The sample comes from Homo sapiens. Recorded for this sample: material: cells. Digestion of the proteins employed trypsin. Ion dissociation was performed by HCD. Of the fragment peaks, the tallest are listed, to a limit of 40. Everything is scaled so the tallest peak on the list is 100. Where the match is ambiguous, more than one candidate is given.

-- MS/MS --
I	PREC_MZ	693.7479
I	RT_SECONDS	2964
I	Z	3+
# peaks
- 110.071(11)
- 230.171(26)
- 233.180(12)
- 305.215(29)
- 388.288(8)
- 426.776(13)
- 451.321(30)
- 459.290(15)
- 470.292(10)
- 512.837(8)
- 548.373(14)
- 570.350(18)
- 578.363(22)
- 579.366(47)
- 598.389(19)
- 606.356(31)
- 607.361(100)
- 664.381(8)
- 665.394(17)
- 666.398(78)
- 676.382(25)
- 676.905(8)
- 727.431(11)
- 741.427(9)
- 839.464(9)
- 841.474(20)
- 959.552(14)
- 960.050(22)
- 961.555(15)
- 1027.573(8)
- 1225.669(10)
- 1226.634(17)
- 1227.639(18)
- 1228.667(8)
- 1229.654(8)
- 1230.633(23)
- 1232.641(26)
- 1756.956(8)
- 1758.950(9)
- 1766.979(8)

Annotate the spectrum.
451.321 = y_1 +K[TMTpro] | 598.389 = y_2 +F | 727.431 = y_3 +E | 841.474 = y_4 +N | 1027.573 = y_6 +SV | 426.776 = b_2^2 +[TMTpro]-K[TMTpro]D | 470.292 = b_3^2 +S | 570.350 = b_5^2 +LS | 676.905 = b_7^2 +VN | 741.427 = b_8^2 +E | 305.215 = cleaved tag

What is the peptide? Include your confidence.
[TMTpro]-K[TMTpro]DSLSVNEFK[TMTpro]
Conf.: firm